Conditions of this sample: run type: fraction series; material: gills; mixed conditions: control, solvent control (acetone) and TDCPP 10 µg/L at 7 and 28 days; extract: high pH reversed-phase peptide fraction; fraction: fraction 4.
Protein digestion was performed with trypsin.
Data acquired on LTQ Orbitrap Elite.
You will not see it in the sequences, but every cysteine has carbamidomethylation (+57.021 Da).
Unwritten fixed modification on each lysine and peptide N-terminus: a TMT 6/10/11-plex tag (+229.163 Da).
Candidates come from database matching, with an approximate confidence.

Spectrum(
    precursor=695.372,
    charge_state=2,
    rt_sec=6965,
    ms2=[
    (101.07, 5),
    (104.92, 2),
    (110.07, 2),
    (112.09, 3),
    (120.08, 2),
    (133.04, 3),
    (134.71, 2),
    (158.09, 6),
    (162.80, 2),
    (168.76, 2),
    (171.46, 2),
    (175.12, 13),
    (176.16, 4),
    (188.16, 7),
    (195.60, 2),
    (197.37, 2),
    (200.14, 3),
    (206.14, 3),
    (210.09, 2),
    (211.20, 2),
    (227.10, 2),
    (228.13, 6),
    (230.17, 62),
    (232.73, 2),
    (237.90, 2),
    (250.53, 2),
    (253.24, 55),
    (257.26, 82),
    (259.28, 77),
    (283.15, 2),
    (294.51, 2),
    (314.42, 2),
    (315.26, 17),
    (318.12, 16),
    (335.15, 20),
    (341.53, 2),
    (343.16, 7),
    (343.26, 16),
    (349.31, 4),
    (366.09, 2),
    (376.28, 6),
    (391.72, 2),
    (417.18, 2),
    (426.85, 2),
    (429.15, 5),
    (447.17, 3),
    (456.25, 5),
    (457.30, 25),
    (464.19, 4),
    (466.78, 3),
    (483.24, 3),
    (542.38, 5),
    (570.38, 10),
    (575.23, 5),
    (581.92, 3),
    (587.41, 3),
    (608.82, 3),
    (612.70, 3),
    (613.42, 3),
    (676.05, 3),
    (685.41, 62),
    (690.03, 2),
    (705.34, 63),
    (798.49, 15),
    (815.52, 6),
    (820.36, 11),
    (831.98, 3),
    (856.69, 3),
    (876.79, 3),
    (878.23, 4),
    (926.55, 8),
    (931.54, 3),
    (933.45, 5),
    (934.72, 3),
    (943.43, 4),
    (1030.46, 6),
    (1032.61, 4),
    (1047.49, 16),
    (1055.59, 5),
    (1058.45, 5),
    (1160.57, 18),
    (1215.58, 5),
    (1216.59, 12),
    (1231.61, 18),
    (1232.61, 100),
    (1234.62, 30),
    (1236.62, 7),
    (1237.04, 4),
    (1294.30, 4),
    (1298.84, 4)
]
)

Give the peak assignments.
- imm Q, 101.07
- imm R-NH3, 112.09
- imm C(cam), 133.04
- y_1-NH3, 158.09
- y_1, 175.12
- tag ion, 230.17
- a_1, 315.26
- y_2-NH3, 318.12
- y_2, 335.15
- internal-NID, 343.16
- b_1, 343.26
- y_3-NH3, 447.17
- internal-NIDL, 456.25
- b_2, 457.30
- y_3, 464.19
- a_3, 542.38
- b_3, 570.38
- y_4-NH3, 575.23
- b_4, 685.41
- y_5, 705.34
- b_5, 798.49
- y_6, 820.36
- b_6, 926.55
- y_7, 933.45
- y_8-NH3, 1030.46
- y_8, 1047.49
- b_7, 1055.59

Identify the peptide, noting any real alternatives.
{"LNIDLQECR": 0.99}